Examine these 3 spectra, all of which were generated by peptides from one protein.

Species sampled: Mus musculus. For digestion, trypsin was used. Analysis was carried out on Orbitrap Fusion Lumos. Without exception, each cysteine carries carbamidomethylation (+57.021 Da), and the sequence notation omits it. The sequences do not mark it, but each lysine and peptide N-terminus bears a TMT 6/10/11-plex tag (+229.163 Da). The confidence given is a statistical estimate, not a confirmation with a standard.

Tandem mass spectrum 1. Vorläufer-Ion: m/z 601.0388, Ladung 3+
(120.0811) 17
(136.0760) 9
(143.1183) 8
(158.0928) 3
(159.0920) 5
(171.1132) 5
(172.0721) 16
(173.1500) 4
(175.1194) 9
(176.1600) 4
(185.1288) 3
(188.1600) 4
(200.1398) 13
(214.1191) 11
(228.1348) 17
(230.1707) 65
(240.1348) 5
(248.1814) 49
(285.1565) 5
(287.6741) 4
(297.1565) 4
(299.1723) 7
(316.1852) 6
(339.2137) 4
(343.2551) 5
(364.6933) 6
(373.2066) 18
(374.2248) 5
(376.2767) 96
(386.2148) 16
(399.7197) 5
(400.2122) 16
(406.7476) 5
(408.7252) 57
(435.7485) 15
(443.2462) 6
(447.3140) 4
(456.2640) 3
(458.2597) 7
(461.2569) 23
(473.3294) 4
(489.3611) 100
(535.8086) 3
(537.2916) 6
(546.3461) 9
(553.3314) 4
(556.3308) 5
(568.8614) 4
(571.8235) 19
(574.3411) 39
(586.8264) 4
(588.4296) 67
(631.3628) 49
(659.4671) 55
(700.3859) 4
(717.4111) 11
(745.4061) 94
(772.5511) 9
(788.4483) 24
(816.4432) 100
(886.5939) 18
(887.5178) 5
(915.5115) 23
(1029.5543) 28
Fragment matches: y1 +K (376.2767), y2 +L (489.3611), y3 +V (588.4296), y4 +A (659.4671), y5 +L (772.5511), y6 +N (886.5939), b2 +GS (374.2248), b3 +S (461.2569), b4 +L (574.3411), b5 +G (631.3628), b6 +N (745.4061), b7 +A (816.4432), b8 +V (915.5115), b9 +N (1029.5543), b3-H2O (443.2462), b4-H2O (556.3308), a4 (546.3461), a6 (717.4111), a7 (788.4483), a8 (887.5178), int(LG-CO) (143.1183), int(LG) (171.1132), int(GN) (172.0721), int(LA) (185.1288), int(NL-CO) (200.1398), int(VN) (214.1191), int(NL) (228.1348), int(LGN) (285.1565), int(NLA) (299.1723), whole tag (230.1707)
ID: GSSLGNAVNLAVLK
Confidence: 99%

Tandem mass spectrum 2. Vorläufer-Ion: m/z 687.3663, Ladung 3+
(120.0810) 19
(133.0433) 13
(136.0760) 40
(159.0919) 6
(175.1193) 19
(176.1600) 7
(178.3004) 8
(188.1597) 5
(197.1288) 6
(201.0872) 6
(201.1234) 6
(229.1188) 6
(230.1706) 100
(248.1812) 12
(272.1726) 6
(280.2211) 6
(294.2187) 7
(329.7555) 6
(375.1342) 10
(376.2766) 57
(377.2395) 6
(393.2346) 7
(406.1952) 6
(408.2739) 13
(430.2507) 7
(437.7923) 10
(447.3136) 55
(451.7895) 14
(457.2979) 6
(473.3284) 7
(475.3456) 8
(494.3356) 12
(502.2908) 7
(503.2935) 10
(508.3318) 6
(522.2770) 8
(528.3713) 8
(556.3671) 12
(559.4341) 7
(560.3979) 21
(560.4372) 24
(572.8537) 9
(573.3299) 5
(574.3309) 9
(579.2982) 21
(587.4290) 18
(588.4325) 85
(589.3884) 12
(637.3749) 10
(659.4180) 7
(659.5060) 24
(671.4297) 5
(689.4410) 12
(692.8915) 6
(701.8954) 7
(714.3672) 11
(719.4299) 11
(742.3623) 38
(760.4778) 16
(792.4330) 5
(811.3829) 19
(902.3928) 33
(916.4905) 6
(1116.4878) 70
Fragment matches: y1 +K (376.2766), y2 +A (447.3136), y3 +I (560.3979), y4 +E (689.4410), y5 +A (760.4778), b1 +Y (393.2346), b2 +E (522.2770), b3 +G (579.2982), b4 +Y (742.3623), b5 +C (902.3928), b7 +VD (1116.4878), y4-H2O (671.4297), a4 (714.3672), int(CVD) (375.1342), Imm-C(cam) (133.0433), Imm-Y (136.0760), whole tag (230.1706)
ID: YEGYCVDLAAEIAK
Confidence: 99%

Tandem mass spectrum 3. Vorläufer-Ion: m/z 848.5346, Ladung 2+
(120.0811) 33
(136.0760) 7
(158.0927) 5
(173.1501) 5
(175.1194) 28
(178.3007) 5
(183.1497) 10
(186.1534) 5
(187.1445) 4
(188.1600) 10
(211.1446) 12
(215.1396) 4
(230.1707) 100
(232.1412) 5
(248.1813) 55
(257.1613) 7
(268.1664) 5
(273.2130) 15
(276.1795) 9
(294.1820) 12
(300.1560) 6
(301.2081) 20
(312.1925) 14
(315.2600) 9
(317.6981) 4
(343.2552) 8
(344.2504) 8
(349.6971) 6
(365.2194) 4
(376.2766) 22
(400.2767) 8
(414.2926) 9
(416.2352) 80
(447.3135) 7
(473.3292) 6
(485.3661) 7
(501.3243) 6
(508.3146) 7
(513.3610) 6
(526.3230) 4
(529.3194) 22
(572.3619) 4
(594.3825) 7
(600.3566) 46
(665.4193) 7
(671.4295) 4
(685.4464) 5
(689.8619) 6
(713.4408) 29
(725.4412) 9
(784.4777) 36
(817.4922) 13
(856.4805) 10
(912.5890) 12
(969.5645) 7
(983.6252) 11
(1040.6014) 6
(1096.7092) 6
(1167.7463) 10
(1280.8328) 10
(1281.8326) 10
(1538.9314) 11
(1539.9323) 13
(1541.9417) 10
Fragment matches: y1 +R (175.1194), y8 (912.5890), y9 +A (983.6252), y10 +I (1096.7092), y11 +A (1167.7463), y12 +I (1280.8328), b1 +A (301.2081), b2 +D (416.2352), b3 +I (529.3194), b4 +A (600.3566), b5 +I (713.4408), b6 +A (784.4777), y1-NH3 (158.0927), y2-NH3 (257.1613), a1 (273.2130), a3 (501.3243), a4 (572.3619), a5 (685.4464), int(PLT-H2O) (294.1820), int(DIA) (300.1560), int(PLT) (312.1925), int(PLTIT) (526.3230), whole tag (230.1707), y12 isotope (1281.8326)
ID: ADIAIAPLTITLVR
Confidence: 99%

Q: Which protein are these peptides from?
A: Glutamate receptor 2 (Gria2, P23819).

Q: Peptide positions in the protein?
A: YEGYCVDLAAEIAK (442-455), ADIAIAPLTITLVR (493-506), GSSLGNAVNLAVLK (760-773).

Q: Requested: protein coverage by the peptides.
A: Together they cover 42 out of 883 residues (5%).